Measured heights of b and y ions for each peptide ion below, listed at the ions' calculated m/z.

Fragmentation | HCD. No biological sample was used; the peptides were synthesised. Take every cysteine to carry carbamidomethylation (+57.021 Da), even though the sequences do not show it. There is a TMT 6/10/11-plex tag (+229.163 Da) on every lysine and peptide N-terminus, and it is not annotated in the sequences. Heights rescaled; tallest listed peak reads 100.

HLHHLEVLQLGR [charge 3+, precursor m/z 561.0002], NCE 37
175.119 : 30 "y(1)"
232.140 : 5 "y(2)"
309.190 : 6 "b(3)²⁺"
345.224 : 7 "y(3)"
367.229 : 49 "b(1)"
377.719 : 45 "b(4)²⁺"
434.261 : 17 "b(5)²⁺"
473.283 : 13 "y(4)"
480.313 : 67 "b(2)"
498.782 : 31 "b(6)²⁺"
532.814 : 17 "y(9)²⁺"
548.317 : 15 "b(7)²⁺"
586.367 : 29 "y(5)"
601.344 : 2 "y(10)²⁺"
604.859 : 5 "b(8)²⁺"
617.372 : 100 "b(3)"
668.888 : 2 "b(9)²⁺"
685.436 : 37 "y(6)"
754.431 : 7 "b(4)"
814.478 : 90 "y(7)"
927.562 : 74 "y(8)"
1064.621 : 12 "y(9)"
1201.680 : 2 "y(10)"

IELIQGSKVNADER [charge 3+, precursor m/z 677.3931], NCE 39
175.119 : 25 "y(1)"
304.162 : 100 "y(2)"
343.254 : 12 "b(1)"
419.188 : 2 "y(3)"
472.297 : 24 "b(2)"
490.226 : 2 "y(4)"
585.381 : 22 "b(3)"
602.828 : 4 "y(9)²⁺"
604.269 : 3 "y(5)"
664.421 : 8 "b(8)²⁺"
666.857 : 3 "y(10)²⁺"
698.465 : 13 "b(4)"
703.337 : 3 "y(6)"
713.955 : 3 "b(9)²⁺"
723.399 : 4 "y(11)²⁺"
770.977 : 4 "b(10)²⁺"
779.941 : 4 "y(12)²⁺"
806.495 : 2 "b(11)²⁺"
826.524 : 5 "b(5)"
844.462 : 8 "y(13)²⁺"
864.009 : 31 "b(12)²⁺"
883.545 : 2 "b(6)"
928.530 : 5 "b(13)²⁺"
970.577 : 1 "b(7)"
1204.648 : 2 "y(9)"
1332.707 : 1 "y(10)"

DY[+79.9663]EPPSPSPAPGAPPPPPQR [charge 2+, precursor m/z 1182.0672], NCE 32
175.119 : 6 "y(1)"
345.197 : 12 "b(1)"
400.230 : 5 "y(3)"
497.283 : 11 "y(4)"
588.227 : 10 "b(2)"
594.336 : 17 "y(5)"
691.389 : 19 "y(6)"
717.269 : 81 "b(3)"
788.441 : 100 "y(7)"
814.322 : 14 "b(4)"
823.936 : 39 "y(17)²⁺"
916.500 : 3 "y(9)"
998.407 : 17 "b(6)"
1013.553 : 42 "y(10)"
1084.590 : 4 "y(11)"
1181.643 : 35 "y(12)"
1268.675 : 2 "y(13)"
1350.582 : 20 "b(10)"
1365.727 : 26 "y(14)"
1452.759 : 4 "y(15)"
1504.656 : 4 "b(12)"
1549.812 : 7 "y(16)"
1575.693 : 32 "b(13)"
1646.865 : 42 "y(17)"
1672.746 : 3 "b(14)"
1775.907 : 3 "y(18)"

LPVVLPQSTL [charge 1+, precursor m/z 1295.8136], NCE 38
233.150 : 1 "y(2)"
343.254 : 100 "b(1)"
440.307 : 19 "b(2)"
448.240 : 1 "y(4)"
539.375 : 69 "b(3)"
545.293 : 14 "y(5)"
638.444 : 74 "b(4)"
658.377 : 2 "y(6)"
751.528 : 20 "b(5)"

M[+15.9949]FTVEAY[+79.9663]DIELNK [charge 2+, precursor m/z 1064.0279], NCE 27
376.276 : 94 "y(1)"
377.206 : 71 "b(1)"
490.319 : 86 "y(2)"
524.274 : 37 "b(2)"
603.403 : 86 "y(3)"
625.322 : 39 "b(3)"
724.390 : 84 "b(4)"
732.445 : 41 "y(4)"
845.529 : 100 "y(5)"
853.433 : 57 "b(5)"
924.470 : 23 "b(6)"
960.556 : 22 "y(6)"
1167.500 : 11 "b(7)"
1203.586 : 30 "y(7)"
1274.623 : 51 "y(8)"
1282.526 : 44 "b(8)"
1395.610 : 9 "b(9)"
1403.666 : 23 "y(9)"
1502.734 : 24 "y(10)"
1524.653 : 26 "b(10)"
1603.782 : 24 "y(11)"
1637.737 : 17 "b(11)"
1750.850 : 17 "y(12)"
1751.780 : 20 "b(12)"

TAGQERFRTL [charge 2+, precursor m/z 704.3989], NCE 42
331.218 : 82 "b(1)"
389.251 : 31 "y(3)"
402.255 : 57 "b(2)"
436.743 : 29 "b(6)²⁺"
459.276 : 37 "b(3)"
503.775 : 20 "y(8)²⁺"
536.319 : 43 "y(4)"
587.335 : 80 "b(4)"
588.328 : 88 "b(8)²⁺"
638.852 : 47 "b(9)²⁺"
692.420 : 39 "y(5)"
716.378 : 100 "b(5)"
1077.580 : 27 "y(9)"

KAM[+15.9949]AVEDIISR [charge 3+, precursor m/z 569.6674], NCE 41
175.119 : 67 "y(1)"
262.151 : 18 "y(2)"
294.218 : 22 "b(1)²⁺"
329.736 : 25 "b(2)²⁺"
375.235 : 14 "y(3)"
403.254 : 10 "b(3)²⁺"
438.772 : 8 "b(4)²⁺"
488.319 : 100 "y(4)"
552.828 : 6 "b(6)²⁺"
587.428 : 6 "b(1)"
603.346 : 27 "y(5)"
610.341 : 45 "b(7)²⁺"
666.883 : 4 "b(8)²⁺"
732.389 : 20 "y(6)"
831.457 : 18 "y(7)"
902.494 : 27 "y(8)"
1219.676 : 2 "b(7)"
1332.760 : 10 "b(8)"

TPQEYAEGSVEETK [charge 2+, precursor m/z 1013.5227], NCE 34
331.218 : 100 "b(1)"
376.276 : 26 "y(1)"
477.323 : 31 "y(2)"
556.329 : 10 "b(3)"
606.366 : 23 "y(3)"
685.372 : 23 "b(4)"
735.409 : 20 "y(4)"
834.477 : 10 "y(5)"
848.435 : 27 "b(5)"
919.472 : 10 "b(6)"
921.509 : 8 "y(6)"
978.531 : 29 "y(7)"
1048.515 : 10 "b(7)"
1105.536 : 3 "b(8)"
1107.573 : 14 "y(8)"
1178.610 : 15 "y(9)"
1192.568 : 5 "b(9)"
1291.637 : 2 "b(10)"
1341.674 : 9 "y(10)"
1420.679 : 3 "b(11)"
1470.716 : 4 "y(11)"
1549.722 : 2 "b(12)"
1650.770 : 1 "b(13)"
1695.828 : 10 "y(13)"

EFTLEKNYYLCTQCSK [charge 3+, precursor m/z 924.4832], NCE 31
359.213 : 44 "b(1)"
376.276 : 60 "y(1)"
463.308 : 32 "y(2)"
506.281 : 20 "b(2)"
506.741 : 7 "y(6)²⁺"
603.860 : 15 "b(6)²⁺"
607.329 : 17 "b(3)"
623.338 : 45 "y(3)"
660.882 : 46 "b(7)²⁺"
720.413 : 23 "b(4)"
742.414 : 63 "b(8)²⁺"
751.397 : 33 "y(4)"
823.945 : 100 "b(9)²⁺"
849.456 : 35 "b(5)"
852.445 : 45 "y(5)"
880.487 : 100 "b(10)²⁺"
960.503 : 44 "b(11)²⁺"
961.997 : 36 "y(11)²⁺"
1011.026 : 18 "b(12)²⁺"
1012.475 : 71 "y(6)"
1026.518 : 17 "y(12)²⁺"
1075.056 : 17 "b(13)²⁺"
1083.060 : 14 "y(13)²⁺"
1125.559 : 52 "y(7)"
1133.584 : 22 "y(14)²⁺"
1155.071 : 10 "b(14)²⁺"
1198.587 : 11 "b(15)²⁺"
1207.118 : 37 "y(15)²⁺"
1288.623 : 34 "y(8)"
1320.756 : 8 "b(7)"
1451.686 : 10 "y(9)"
1565.729 : 9 "y(10)"
1646.883 : 6 "b(9)"
1759.967 : 6 "b(10)"

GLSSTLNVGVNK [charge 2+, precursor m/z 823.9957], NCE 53
287.192 : 100 "b(1)"
376.276 : 18 "y(1)"
400.276 : 46 "b(2)"
487.308 : 50 "b(3)"
490.319 : 10 "y(2)"
574.340 : 44 "b(4)"
589.387 : 4 "y(3)"
646.409 : 8 "y(4)"
675.387 : 33 "b(5)"
788.472 : 8 "b(6)"
902.514 : 14 "b(7)"

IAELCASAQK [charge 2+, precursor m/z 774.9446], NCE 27
343.254 : 100 "b(1)"
376.276 : 61 "y(1)"
414.291 : 45 "b(2)"
504.334 : 26 "y(2)"
543.334 : 69 "b(3)"
575.371 : 23 "y(3)"
656.418 : 49 "b(4)"
662.403 : 31 "y(4)"
733.441 : 37 "y(5)"
816.449 : 31 "b(5)"
887.486 : 24 "b(6)"
893.471 : 46 "y(6)"
974.518 : 17 "b(7)"
1006.555 : 32 "y(7)"
1045.555 : 12 "b(8)"
1135.598 : 23 "y(8)"
1173.614 : 13 "b(9)"
1206.635 : 55 "y(9)"

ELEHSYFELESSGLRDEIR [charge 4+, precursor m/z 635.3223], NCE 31
175.119 : 14 "y(1)"
288.203 : 33 "y(2)"
359.213 : 4 "b(1)"
369.703 : 71 "b(4)²⁺"
413.219 : 70 "b(5)²⁺"
417.246 : 7 "y(3)"
473.259 : 1 "y(8)²⁺"
494.750 : 18 "b(6)²⁺"
516.775 : 19 "y(9)²⁺"
532.273 : 2 "y(4)"
568.285 : 11 "b(7)²⁺"
581.297 : 17 "y(10)²⁺"
601.339 : 64 "b(3)"
632.806 : 25 "b(8)²⁺"
637.839 : 35 "y(11)²⁺"
646.650 : 9 "y(16)³⁺"
688.374 : 1 "y(5)"
689.348 : 7 "b(9)²⁺"
702.360 : 50 "y(12)²⁺"
708.015 : 3 "b(16)³⁺"
727.359 : 1 "y(18)³⁺"
738.398 : 12 "b(4)"
751.029 : 8 "b(17)³⁺"
753.869 : 6 "b(10)²⁺"
775.894 : 100 "y(13)²⁺"
788.723 : 2 "b(18)³⁺"
825.430 : 6 "b(5)"
857.426 : 64 "y(14)²⁺"
900.942 : 72 "y(15)²⁺"
969.471 : 4 "y(16)²⁺"
988.494 : 3 "b(6)"
1126.039 : 1 "b(17)²⁺"
1135.562 : 2 "b(7)"
1264.605 : 3 "b(8)"